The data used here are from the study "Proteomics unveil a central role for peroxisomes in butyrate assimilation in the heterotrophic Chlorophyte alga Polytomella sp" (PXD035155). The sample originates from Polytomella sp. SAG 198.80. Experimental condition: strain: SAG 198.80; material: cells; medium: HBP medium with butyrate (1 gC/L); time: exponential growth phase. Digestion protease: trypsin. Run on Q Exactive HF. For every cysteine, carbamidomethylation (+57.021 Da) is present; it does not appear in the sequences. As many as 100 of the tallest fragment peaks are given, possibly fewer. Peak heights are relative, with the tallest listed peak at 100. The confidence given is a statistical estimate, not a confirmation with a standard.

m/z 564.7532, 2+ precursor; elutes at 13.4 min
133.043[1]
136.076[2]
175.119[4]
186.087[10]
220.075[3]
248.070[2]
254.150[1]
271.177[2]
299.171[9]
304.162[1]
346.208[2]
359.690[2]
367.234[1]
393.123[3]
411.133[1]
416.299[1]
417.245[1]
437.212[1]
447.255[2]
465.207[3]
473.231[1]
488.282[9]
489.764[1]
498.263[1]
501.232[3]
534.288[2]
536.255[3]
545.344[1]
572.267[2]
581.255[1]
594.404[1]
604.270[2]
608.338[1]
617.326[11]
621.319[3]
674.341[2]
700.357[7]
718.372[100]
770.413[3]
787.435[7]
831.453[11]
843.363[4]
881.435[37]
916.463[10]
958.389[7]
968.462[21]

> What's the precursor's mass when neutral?
A neutral mass of 1127.492 Da follows from (m/z − 1.00728) × 2.

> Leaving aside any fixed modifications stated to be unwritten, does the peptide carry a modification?
No, nothing to report.

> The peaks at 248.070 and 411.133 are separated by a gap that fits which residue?
The difference is 163.063, which corresponds to tyrosine (Y), residue mass 163.063.

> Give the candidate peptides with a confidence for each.
CSYTEAIER
Confidence: almost certain

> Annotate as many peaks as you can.
a1 133.043; imm Y 136.076; y1 175.119; a2 220.075; b2 248.070; y2 304.162; y6++ 359.690; b3-H2O 393.123; b3 411.133; y3 417.245; y4 488.282; y5 617.326; y6-H2O 700.357; y6 718.372; y7 881.435; y8 968.462

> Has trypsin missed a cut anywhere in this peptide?
No site was missed.

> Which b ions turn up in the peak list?
b2 and b3.

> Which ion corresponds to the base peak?
m/z 718.372 corresponds to y6, i.e. the last 6 residues (TEAIER), charge 1+.